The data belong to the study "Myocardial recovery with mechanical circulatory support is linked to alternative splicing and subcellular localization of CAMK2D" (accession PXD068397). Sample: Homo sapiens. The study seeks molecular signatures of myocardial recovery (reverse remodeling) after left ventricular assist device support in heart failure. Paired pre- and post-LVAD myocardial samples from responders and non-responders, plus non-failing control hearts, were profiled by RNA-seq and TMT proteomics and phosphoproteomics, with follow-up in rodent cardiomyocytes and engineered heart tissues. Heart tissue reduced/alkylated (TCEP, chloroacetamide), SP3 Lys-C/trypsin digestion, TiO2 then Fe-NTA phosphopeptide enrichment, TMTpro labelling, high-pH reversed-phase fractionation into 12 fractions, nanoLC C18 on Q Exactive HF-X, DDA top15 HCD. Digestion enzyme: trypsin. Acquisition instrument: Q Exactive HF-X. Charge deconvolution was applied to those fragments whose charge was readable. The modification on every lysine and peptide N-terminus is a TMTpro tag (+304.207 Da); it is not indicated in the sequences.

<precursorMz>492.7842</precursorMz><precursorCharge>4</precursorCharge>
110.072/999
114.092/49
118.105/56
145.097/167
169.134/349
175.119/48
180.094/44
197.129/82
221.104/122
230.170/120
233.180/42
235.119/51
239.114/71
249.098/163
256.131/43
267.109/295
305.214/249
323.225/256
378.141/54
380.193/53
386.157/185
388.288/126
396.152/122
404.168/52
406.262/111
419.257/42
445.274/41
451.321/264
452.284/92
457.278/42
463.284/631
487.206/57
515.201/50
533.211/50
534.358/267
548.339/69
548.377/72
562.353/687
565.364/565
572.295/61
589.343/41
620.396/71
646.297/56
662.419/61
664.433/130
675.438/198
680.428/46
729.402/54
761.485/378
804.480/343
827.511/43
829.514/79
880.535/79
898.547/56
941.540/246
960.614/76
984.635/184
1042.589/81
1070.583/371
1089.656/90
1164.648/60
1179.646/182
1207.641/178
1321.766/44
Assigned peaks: {"451.321": "y1 +K", "565.364": "y2 +N", "664.433": "y3 +V", "761.485": "y4 +P", "898.547": "y5 +H", "1164.648": "y7 +HE", "406.262": "b1 +T", "463.284": "b2 +G", "562.353": "b3 +V", "675.438": "b4 +I", "804.480": "b5 +E", "941.540": "b6 +H", "1070.583": "b7 +E", "1207.641": "b8 +H", "548.339": "y2-NH3", "445.274": "b2-H2O", "534.358": "a3", "1042.589": "a7", "1179.646": "a8", "169.134": "int. PV-CO", "197.129": "int. PV", "235.119": "int. HP", "239.114": "int. EH-CO", "249.098": "int. EH-H2O", "267.109": "int. EH", "378.141": "int. EHE-H2O", "380.193": "int. IEH", "386.157": "int. HEH-H2O", "396.152": "int. EHE", "404.168": "int. HEH", "533.211": "int. EHEH", "110.072": "imm H", "305.214": "intact tag"}
Putative peptide: TGVIEHEHPVNK
Certainty: 0.99
PTMs: only the fixed ones | Precursor error: -0.4 ppm | Matched intensity: 76% | Cleavages seen: 11 of 11 | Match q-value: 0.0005 | Source protein: Disabled homolog 2 (DAB2, P98082)